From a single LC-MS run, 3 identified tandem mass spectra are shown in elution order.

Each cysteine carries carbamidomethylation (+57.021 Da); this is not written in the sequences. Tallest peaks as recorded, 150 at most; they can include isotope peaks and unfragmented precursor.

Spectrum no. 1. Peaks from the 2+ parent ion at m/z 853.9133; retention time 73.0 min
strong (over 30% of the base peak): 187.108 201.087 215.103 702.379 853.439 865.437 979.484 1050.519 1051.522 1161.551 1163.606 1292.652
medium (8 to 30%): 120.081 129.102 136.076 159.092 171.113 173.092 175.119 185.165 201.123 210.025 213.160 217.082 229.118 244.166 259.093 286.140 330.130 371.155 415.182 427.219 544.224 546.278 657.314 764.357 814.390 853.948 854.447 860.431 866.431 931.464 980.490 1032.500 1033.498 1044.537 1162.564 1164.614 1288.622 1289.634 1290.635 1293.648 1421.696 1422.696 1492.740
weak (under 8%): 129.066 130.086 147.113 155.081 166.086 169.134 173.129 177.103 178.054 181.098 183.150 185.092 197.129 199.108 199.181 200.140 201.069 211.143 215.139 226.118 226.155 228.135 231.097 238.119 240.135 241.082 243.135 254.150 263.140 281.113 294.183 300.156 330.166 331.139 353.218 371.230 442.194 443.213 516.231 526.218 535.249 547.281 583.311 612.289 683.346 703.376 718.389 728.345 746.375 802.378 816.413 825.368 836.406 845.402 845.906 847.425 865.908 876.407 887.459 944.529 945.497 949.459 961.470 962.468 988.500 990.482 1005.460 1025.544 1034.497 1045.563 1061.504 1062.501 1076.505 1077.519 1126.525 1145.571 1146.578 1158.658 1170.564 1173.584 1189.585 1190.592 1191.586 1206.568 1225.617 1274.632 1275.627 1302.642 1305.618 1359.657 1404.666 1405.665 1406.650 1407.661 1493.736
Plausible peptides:
- DVAEEIANYRPTLDT [very strong, 99%]
Modified residues: none; Molecular formula: C73H115N19O28; Error: -2.3 ppm; Intensity explained: 60%; Taxon: Homo sapiens
Identified fragments: 136.076 immonium Y; 171.113 int. VA; 173.092 int. AE-CO; 181.098 int. PT-H2O; 187.108 a2; 197.129 int. TL-H2O; 199.108 int. PT; 201.087 int. AE; 201.123 int. LD-CO; 215.103 b2; 215.139 int. TL; 217.082 y2-H2O; 229.118 int. LD; 231.097 int. EE-CO; 241.082 int. EE-H2O; 243.135 int. EI; 259.093 int. EE; 286.140 b3; 300.156 int. VAE; 330.130 int. AEE; 330.166 y3-H2O; 415.182 b4; 427.219 int. PTLD; 443.213 int. AEEI; 516.231 a5; 526.218 b5-H2O; 544.224 b5; 546.278 y5; 547.281 y5 iso1; 657.314 b6; 702.379 y6; 703.376 y6 iso1; 728.345 b7; 825.368 b8-NH3; 845.402 p-NH3 2+; 845.906 p-NH3 2+ iso1; 847.425 y7-H2O; 865.437 y7; 961.470 y8-H2O; 962.468 y8-NH3; 979.484 y8; 980.490 y8 iso1; 1005.460 b9; 1032.500 y9-H2O; 1033.498 y9-NH3; 1034.497 y9-NH3 iso1; 1050.519 y9; 1051.522 y9 iso1; 1146.578 y10-NH3; 1161.551 b10; 1163.606 y10; 1164.614 y10 iso1; 1274.632 y11-H2O; 1275.627 y11-H2O iso1; 1292.652 y11; 1293.648 y11 iso1; 1359.657 b12; 1404.666 y12-NH3; 1405.665 y12-NH3 iso1; 1421.696 y12; 1422.696 y12 iso1; 1492.740 y13; 1493.736 y13 iso1

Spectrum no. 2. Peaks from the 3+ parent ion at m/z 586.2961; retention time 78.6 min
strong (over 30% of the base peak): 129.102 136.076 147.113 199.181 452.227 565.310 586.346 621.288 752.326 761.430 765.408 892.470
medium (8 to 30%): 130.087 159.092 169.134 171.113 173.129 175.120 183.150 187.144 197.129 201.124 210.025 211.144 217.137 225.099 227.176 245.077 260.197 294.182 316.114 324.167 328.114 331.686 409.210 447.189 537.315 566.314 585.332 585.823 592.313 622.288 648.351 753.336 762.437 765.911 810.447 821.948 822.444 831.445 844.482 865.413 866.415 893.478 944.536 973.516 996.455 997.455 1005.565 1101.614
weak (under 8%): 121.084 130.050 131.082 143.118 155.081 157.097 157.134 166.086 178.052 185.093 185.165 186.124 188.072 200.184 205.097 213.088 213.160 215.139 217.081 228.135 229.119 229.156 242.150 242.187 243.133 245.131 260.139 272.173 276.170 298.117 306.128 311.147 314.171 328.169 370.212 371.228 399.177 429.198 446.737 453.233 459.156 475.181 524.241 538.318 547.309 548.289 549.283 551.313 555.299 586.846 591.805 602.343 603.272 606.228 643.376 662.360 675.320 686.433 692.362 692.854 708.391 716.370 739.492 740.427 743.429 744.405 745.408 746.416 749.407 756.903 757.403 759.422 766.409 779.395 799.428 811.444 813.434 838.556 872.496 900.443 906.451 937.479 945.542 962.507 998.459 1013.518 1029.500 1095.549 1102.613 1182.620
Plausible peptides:
- SHVQIPVMLMPDDFK [very strong, 99%]
Modified residues: none; Molecular formula: C79H125N19O22S2; Error: -1.3 ppm; Intensity explained: 52%; Taxon: Homo sapiens
Identified fragments: 129.102 y1-H2O; 130.087 y1-NH3; 147.113 y1; 169.134 int. PV-CO; 183.150 int. IP-CO; 185.093 int. PD-CO; 197.129 int. PV; 211.144 int. IP; 213.088 int. PD; 217.137 int. ML-CO; 225.099 b2; 228.135 int. VQ; 242.150 int. QI; 245.131 int. ML; 276.170 y2-H2O; 294.182 y2; 311.147 y5 2+; 324.167 b3; 328.114 int. PDD; 328.169 int. PVM; 331.686 b6 2+; 409.210 y3; 446.737 b8 2+; 452.227 b4; 453.233 b4 iso1; 459.156 int. MPDD; 475.181 int. PDDF; 524.241 y4; 537.315 a5; 538.318 a5 iso1; 548.289 b5-NH3; 565.310 b5; 566.314 b5 iso1; 603.272 y5-H2O; 621.288 y5; 622.288 y5 iso1; 662.360 b6; 743.429 b7-H2O; 744.405 b7-NH3; 752.326 y6; 761.430 b7; 762.437 b7 iso1; 865.413 y7; 866.415 y7 iso1; 892.470 b8; 893.478 b8 iso1; 996.455 y8; 997.455 y8 iso1; 998.459 y8 iso2; 1005.565 b9
Probably co-isolated: LLDEALKEVDQIELK/3 at m/z 586.00, with 227.176 b2; 260.197 y2; 745.408 y6; 844.482 y7; 973.516 y8; 1101.614 y9

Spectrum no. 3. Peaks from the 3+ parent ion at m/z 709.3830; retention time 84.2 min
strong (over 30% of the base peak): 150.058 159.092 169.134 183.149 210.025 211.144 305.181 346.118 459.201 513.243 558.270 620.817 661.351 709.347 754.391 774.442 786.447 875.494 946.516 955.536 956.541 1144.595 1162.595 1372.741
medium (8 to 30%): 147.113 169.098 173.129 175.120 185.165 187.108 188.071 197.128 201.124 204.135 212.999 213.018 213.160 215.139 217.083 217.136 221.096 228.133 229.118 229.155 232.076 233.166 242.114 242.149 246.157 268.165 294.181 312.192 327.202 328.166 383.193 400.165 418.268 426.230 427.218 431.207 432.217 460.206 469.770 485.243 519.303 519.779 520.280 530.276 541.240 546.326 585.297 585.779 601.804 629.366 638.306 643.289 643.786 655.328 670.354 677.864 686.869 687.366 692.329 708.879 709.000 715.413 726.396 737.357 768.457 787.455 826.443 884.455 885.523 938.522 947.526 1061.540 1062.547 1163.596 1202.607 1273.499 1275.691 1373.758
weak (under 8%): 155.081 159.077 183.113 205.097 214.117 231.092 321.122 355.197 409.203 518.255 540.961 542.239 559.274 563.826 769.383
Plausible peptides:
- CANLVPVPITN[+0.9840]ATLDQITGK [strong, 90%]
Modified residues: deamidation on N11; Molecular formula: C92H156N24O31S; Error: +8.6 ppm; Intensity explained: 59%
Identified fragments: 147.113 y1; 159.077 int. TG; 169.134 int. VP-CO; 183.149 int. PI-CO; 185.165 int. LV-CO; 187.108 y2-NH3; 197.128 int. VP; 201.124 y4-NH3 2+; 204.135 y2; 211.144 int. PI; 213.160 int. LV; 215.139 int. IT; 217.083 int. TN[+0.9840]; 228.133 int. NL; 229.118 int. LD; 232.076 b2; 242.149 int. QI; 294.181 int. PVP; 305.181 y3; 312.192 int. PIT; 327.202 int. NLV; 346.118 b3; 418.268 y4; 427.218 int. PITN[+0.9840]; 431.207 a4; 459.201 b4; 460.206 b4 iso1; 530.276 a5; 541.240 b5-NH3; 546.326 y5; 558.270 b5; 559.274 b5 iso1; 638.306 b6-NH3; 655.328 b6; 661.351 y6; 677.864 y13-H2O 2+; 686.869 y13 2+; 687.366 y13 2+ iso1; 726.396 a7; 737.357 b7-NH3; 754.391 b7; 774.442 y7; 875.494 y8; 946.516 y9; 947.526 y9 iso1; 1061.540 y10; 1062.547 y10 iso1; 1144.595 y11-H2O; 1162.595 y11; 1163.596 y11 iso1; 1275.691 y12; 1372.741 y13

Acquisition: The sample was sourced from Homo sapiens. Sample conditions: material: lung tissue; clinical group: lung adenocarcinoma tumor; method: nanoLC-MS/MS, Q Exactive Plus, data-dependent, label-free. Acquired with HCD fragmentation.